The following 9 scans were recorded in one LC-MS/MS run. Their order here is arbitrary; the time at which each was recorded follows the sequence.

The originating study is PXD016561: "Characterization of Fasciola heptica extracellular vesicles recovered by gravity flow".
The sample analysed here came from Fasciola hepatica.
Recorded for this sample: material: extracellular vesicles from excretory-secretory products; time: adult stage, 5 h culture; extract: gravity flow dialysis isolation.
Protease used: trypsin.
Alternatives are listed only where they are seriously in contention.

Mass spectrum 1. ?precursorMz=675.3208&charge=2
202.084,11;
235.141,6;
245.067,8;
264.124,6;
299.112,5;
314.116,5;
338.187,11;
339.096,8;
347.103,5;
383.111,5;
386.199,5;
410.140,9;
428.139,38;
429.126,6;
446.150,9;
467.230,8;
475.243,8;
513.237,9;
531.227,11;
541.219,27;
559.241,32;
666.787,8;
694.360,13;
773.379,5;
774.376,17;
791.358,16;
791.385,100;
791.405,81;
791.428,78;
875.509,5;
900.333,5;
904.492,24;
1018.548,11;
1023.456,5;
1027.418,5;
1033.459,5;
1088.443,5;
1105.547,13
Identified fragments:
338.187	y_2
467.230	y_3
694.360	y_5
791.405	y_6
904.492	y_7
1018.548	y_8
1105.547	y_9
446.150	b_4
559.241	b_5
773.379	y_6-H2O
774.376	y_6-NH3
428.139	b_4-H2O
429.126	b_4-NH3
541.219	b_5-H2O
202.084	int. SN
Candidate peptides:
* EDSNIPVQEYR: 0.99
Recorded at 44.5 min

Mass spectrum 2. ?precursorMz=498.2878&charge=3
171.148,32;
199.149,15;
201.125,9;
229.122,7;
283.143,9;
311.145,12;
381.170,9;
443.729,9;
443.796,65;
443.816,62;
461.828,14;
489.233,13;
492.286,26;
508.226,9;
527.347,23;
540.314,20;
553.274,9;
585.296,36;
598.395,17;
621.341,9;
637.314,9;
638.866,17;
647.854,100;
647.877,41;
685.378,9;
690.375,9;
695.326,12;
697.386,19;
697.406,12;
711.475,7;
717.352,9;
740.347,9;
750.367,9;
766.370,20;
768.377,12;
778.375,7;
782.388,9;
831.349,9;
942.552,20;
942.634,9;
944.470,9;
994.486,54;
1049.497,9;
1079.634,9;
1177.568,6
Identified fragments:
527.347	y_5
598.395	y_6
711.475	y_7
942.552	y_10
1079.634	y_11
540.314	y_11 2+
647.854	y_13 2+
697.386	y_14 2+
782.388	b_8
638.866	y_13-H2O 2+
171.148	a_2
492.286	prec-H2O 3+
Candidate peptides:
* VVSQHSGSLAPIAVK: 0.99
Recorded at 44.6 min

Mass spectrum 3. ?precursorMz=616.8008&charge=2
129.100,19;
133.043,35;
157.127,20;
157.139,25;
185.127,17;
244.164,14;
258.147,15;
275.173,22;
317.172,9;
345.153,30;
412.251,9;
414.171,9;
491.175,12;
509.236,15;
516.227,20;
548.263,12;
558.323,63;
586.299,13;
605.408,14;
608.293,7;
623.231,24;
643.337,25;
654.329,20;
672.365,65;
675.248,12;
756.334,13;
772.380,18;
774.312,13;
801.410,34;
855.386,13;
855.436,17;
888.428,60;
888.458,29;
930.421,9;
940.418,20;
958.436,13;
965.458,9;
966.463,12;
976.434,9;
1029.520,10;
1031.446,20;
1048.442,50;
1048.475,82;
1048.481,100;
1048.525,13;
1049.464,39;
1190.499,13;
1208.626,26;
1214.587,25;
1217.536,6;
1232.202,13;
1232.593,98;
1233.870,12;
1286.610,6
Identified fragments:
275.173	y_2
558.323	y_5
672.365	y_6
801.410	y_7
888.428	y_8
1048.475	y_9
185.127	b_2
345.153	b_3
958.436	b_9
129.100	y_1-H2O
258.147	y_2-NH3
1031.446	y_9-NH3
516.227	y_9-NH3 2+
940.418	b_9-H2O
608.293	prec-NH3 2+
1232.593	prec
133.043	imm. C(cam)
Candidate peptides:
* AIC(cam)SENPSVQK: 0.99
Recorded at 29.6 min

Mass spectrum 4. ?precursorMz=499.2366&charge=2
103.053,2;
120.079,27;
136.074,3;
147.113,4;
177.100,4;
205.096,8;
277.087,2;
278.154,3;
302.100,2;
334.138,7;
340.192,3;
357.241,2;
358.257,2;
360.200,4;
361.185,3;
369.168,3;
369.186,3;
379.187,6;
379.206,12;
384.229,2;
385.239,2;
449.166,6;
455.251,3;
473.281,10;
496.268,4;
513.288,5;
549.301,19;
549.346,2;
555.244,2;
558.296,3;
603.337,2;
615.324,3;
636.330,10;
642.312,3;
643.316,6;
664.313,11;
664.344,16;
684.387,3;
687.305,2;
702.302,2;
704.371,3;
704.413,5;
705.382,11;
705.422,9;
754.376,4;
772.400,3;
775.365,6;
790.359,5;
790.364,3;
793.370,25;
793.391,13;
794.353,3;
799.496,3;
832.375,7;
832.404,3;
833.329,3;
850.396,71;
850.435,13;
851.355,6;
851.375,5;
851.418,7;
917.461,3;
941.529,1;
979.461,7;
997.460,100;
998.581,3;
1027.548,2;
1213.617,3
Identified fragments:
147.113	y_1
278.154	y_2
379.206	y_3
549.301	y_5
664.344	y_6
793.370	y_7
850.396	y_8
205.096	b_2
334.138	b_3
449.166	b_4
851.355	b_8
361.185	y_3-H2O
775.365	y_7-H2O
832.375	y_8-H2O
702.302	b_7-H2O
177.100	a_2
997.460	prec
302.100	int. GED
120.079	imm. F
Candidate peptides:
* FGEDGLTMK: 0.99
Recorded at 56.0 min

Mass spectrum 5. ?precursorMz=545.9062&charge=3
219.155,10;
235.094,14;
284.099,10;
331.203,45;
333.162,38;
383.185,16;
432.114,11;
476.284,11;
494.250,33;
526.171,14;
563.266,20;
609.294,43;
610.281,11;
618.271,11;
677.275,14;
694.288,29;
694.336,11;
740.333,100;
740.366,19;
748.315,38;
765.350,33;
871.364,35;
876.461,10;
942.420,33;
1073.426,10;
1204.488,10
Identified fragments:
331.203	y_3
609.294	y_5
740.333	y_6
871.364	y_7
942.420	y_8
1073.426	y_9
1204.488	y_10
333.162	b_3
563.266	b_5
765.350	b_7
677.275	b_6-NH3
748.315	b_7-NH3
Candidate peptides:
* NAFVMMAMMDYPSK: 0.99
Recorded at 117.4 min

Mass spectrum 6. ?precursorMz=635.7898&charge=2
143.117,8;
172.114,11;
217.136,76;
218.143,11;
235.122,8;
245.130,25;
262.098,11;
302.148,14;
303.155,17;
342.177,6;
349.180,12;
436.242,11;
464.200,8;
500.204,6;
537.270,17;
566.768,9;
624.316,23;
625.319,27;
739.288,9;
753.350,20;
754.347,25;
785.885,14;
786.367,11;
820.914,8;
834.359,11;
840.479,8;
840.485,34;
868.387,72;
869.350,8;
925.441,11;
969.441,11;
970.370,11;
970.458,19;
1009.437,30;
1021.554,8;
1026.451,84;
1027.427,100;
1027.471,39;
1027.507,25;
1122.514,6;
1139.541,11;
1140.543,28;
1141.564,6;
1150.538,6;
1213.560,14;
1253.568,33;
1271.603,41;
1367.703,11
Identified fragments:
537.270	y_4
624.316	y_5
753.350	y_6
868.387	y_7
969.441	y_8
1026.451	y_9
1139.541	y_10
245.130	b_2
302.148	b_3
1009.437	y_9-NH3
1122.514	y_10-NH3
217.136	a_2
Candidate peptides:
* MLGTDESTFNR: 0.99
Recorded at 49.9 min

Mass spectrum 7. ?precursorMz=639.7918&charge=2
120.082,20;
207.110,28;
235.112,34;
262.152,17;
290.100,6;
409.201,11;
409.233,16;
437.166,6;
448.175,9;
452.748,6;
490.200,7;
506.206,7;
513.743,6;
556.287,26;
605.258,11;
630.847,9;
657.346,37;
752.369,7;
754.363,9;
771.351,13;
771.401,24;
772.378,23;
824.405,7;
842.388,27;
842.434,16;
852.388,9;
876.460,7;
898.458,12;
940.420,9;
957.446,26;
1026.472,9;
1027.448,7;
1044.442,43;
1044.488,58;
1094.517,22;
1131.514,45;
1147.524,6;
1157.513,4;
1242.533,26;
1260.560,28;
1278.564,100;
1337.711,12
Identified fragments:
262.152	y_2
556.287	y_4
657.346	y_5
842.434	y_7
957.446	y_8
1044.488	y_9
1131.514	y_10
235.112	b_2
437.166	b_4
754.363	y_6-NH3
824.405	y_7-H2O
940.420	y_8-NH3
1026.472	y_9-H2O
1027.448	y_9-NH3
513.743	y_9-H2O 2+
490.200	b_5-H2O
207.110	a_2
290.100	int. SSD
120.082	imm. F
Candidate peptides:
* FSSDANTFFSR: 0.99
Recorded at 75.0 min

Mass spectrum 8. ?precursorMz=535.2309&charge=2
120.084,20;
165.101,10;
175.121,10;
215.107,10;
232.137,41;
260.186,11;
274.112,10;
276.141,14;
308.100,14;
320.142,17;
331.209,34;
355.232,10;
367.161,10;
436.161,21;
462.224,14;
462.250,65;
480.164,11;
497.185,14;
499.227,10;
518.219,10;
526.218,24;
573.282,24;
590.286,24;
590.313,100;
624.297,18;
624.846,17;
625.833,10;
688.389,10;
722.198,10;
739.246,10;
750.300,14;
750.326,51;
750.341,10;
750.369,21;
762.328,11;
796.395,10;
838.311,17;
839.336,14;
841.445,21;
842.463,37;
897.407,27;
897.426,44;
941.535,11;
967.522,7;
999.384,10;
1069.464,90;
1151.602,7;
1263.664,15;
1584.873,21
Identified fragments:
175.121	y_1
232.137	y_2
331.209	y_3
462.250	y_4
590.313	y_5
750.341	y_6
897.407	y_7
480.164	b_4
739.246	b_6
838.311	b_7
573.282	y_5-NH3
367.161	y_6-NH3 2+
526.218	prec-H2O 2+
Candidate peptides:
* GDFC(cam)QMVGR: 0.99
Recorded at 53.1 min

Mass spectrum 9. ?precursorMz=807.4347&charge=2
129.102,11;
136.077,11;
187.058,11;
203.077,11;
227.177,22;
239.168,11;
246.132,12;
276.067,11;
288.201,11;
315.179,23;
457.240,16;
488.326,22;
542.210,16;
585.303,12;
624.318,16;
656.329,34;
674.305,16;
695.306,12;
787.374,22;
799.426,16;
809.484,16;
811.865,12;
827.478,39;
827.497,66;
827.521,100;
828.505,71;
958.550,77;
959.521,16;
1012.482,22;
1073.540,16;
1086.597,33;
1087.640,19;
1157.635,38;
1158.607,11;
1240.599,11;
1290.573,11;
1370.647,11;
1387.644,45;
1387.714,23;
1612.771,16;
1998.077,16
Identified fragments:
288.201	y_2
488.326	y_4
827.497	y_7
958.550	y_8
1086.597	y_9
1157.635	y_10
1387.714	y_12
227.177	b_2
457.240	b_4
656.329	b_6
787.374	b_7
809.484	y_7-H2O
1370.647	y_12-NH3
828.505	y_7 isotope
Candidate peptides:
* LLDDAQMPLELSIR: 0.99
Recorded at 114.9 min